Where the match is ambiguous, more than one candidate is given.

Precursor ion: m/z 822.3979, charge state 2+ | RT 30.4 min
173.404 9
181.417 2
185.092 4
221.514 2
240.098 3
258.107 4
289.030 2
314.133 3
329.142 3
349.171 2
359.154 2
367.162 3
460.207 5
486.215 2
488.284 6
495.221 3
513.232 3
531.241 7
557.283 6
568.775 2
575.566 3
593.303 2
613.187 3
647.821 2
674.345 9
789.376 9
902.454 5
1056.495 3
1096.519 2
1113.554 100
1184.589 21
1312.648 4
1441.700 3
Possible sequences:
1. TTEQAPNLDADIAER, probability 99%
Modified residues: none | Chemical formula: C67H110N20O28 | Monoisotopic mass: 1642.7798 Da | Mass error: +0.9 ppm | Bond coverage: 8 of 14 | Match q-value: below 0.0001 | Organism: Ferrimicrobium acidiphilum | Precursor neutral mass: 1642.781 Da | Specificity: one end was not made by the enzyme | Order taken from the database: P6-N7, A10-D11, I12-R15
Annotation:
- y4, 488.28
- y6 +AD, 674.35
- y7 +D, 789.38
- y8 +L, 902.45
- y10 +PN, 1113.55
- y10++, 557.28
- y11 +A, 1184.59
- y12 +Q, 1312.65
- y13 +E, 1441.70
- b4, 460.21
- b5 +A, 531.24
- y10-NH3, 1096.52
- y12-H2O++, 647.82
- b2-H2O, 185.09
- b3-H2O, 314.13
- b5-H2O, 513.23
- int. EQ-H2O, 240.10
- int. EQ, 258.11
- int. TEQ, 359.15

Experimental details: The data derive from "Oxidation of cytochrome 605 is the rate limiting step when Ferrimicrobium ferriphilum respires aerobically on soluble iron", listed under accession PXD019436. This one is from Ferrimicrobium acidiphilum DSM 19497. Proteins were cut into peptides with trypsin. Spectra were acquired by HCD fragmentation; the instrument was Orbitrap Fusion.